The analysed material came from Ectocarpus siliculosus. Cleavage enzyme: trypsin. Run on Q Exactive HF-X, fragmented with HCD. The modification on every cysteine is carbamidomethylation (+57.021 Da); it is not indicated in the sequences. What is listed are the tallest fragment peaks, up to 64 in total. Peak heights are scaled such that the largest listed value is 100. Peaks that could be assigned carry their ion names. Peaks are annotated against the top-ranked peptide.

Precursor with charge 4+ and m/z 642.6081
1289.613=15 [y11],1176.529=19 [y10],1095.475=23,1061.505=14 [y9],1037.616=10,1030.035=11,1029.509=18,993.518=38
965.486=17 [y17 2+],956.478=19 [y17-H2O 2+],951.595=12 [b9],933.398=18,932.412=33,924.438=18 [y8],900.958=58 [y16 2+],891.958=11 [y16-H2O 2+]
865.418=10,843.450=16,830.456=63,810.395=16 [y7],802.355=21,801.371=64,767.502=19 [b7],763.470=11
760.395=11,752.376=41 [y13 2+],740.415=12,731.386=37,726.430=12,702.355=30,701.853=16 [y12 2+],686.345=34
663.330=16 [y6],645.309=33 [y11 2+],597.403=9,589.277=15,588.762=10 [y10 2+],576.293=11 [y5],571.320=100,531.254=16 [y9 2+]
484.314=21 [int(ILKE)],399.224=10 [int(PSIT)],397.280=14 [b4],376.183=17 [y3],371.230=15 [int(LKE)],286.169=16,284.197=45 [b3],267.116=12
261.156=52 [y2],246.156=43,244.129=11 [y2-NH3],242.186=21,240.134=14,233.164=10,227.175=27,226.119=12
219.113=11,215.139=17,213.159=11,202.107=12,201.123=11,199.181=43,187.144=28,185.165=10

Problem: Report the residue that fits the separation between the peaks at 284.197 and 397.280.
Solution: Measured gap 113.083 versus residue mass 113.084: a match to leucine or isoleucine (L/I).

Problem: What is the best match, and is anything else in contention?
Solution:
* GLIILKEPSITIIDHNFSSIDNK (confidence 0.99)

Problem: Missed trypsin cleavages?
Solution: Missed sites: 1, after K6.

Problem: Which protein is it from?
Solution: Large ribosomal subunit protein uL4c (rpl4, D1J751), residues 135 to 157.

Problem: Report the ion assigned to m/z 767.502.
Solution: Identity of m/z 767.502: b7 - the first 7 residues (GLIILKE), charge 1+.

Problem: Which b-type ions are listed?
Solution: b3, b4, b7 and b9.